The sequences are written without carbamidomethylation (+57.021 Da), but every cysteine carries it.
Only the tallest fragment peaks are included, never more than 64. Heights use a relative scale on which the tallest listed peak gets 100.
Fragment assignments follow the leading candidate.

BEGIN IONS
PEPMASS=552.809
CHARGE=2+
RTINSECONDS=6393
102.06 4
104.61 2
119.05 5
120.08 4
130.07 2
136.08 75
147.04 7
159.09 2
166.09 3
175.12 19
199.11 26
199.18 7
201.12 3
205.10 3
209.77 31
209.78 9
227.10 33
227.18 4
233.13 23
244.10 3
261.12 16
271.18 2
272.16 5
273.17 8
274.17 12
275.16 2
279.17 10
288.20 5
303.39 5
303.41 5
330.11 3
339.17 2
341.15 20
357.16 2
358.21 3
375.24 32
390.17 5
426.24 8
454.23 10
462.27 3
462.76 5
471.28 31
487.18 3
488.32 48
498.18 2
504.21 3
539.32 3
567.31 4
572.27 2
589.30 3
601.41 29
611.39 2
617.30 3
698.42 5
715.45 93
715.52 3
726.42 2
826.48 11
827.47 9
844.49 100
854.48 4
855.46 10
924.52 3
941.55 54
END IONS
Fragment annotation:
844.49	y(7)
715.45	y(6)
136.08	Y immonium
941.55	y(8)
488.32	y(4)
227.10	internal PE
375.24	y(3)
471.28	y(8)^2+
601.41	y(5)
199.11	internal PE-CO
233.13	a(2)
341.15	internal PEN
175.12	y(1)
261.12	b(2)
826.48	y(7)-H2O
454.23	internal PENL
827.47	y(7)-NH3
199.18	internal LL-CO
462.76	y(8)-NH3^2+
698.42	y(6)-NH3
390.17	b(3)
288.20	y(2)
102.06	E immonium
567.31	internal PENLL
227.18	internal LL
462.27	y(8)-H2O^2+
487.18	b(4)-NH3
201.12	internal LS
617.30	b(5)
589.30	a(5)
504.21	b(4)
924.52	y(8)-NH3
244.10	internal EN
358.21	y(3)-NH3
271.18	y(2)-NH3
Sequence: YPENLLSLR
Confidence: very high, 99%
Elemental formula: C50H81N13O15
Calculated monoisotopic mass: 1103.5975 Da
Backbone bonds with an ion: 8 of 8
Protein's organism: Drosophila melanogaster
Measured neutral mass: 1103.603 Da
Order taken from the database: none

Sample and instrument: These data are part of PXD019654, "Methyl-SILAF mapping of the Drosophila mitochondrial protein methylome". Biological source: Drosophila melanogaster. The digest was prepared with trypsin. MS/MS fragmentation: HCD.